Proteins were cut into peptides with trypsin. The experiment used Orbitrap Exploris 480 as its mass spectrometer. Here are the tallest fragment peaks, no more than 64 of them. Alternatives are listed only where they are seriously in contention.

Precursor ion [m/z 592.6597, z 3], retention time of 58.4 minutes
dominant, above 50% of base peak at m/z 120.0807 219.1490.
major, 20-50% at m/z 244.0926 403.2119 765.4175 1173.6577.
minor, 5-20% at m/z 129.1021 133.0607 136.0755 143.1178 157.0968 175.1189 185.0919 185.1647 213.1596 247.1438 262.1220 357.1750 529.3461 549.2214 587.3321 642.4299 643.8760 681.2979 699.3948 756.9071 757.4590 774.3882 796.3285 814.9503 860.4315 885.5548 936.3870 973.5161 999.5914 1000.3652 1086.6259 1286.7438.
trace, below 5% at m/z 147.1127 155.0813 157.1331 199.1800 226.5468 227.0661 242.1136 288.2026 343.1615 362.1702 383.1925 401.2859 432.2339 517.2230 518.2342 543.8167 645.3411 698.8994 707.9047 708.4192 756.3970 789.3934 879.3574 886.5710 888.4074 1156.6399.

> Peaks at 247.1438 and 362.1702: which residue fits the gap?
A residue mass of 115.0269, that of aspartate (D), matches the observed gap of 115.0264.

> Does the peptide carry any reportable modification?
No modifications to list.

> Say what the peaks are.
175.12 y1 +R | 288.20 y2 +I | 401.29 y3 +I | 529.35 y4 +Q | 642.43 y5 +I | 757.46 y6 +D | 885.55 y7 +K | 999.59 y8 +N | 1086.63 y9 +S | 543.82 y9(2+) | 1173.66 y10 +S | 587.33 y10(2+) | 1286.74 y11 +L | 643.88 y11(2+) | 707.90 y12(2+) +Q | 765.42 y13(2+) +D | 814.95 y14(2+) +V | 247.14 b2 +FV | 362.17 b3 +D | 1156.64 y10-NH3 | 698.90 y12-H2O(2+) | 699.39 y12-NH3(2+) | 756.91 y13-NH3(2+) | 219.15 a2 | 244.09 internal-DQ | 343.16 internal-VDQ | 357.18 internal-DQL | 120.08 immonium F

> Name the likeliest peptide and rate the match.
1) FVDQLSSNKDIQIIR 99%

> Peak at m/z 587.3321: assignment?
The peak at m/z 587.3321 belongs to y10(2+), i.e. the last 10 residues (SSNKDIQIIR), charge 2+.

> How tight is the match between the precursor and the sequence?
Expected m/z 592.6599; deviation -0.3 ppm.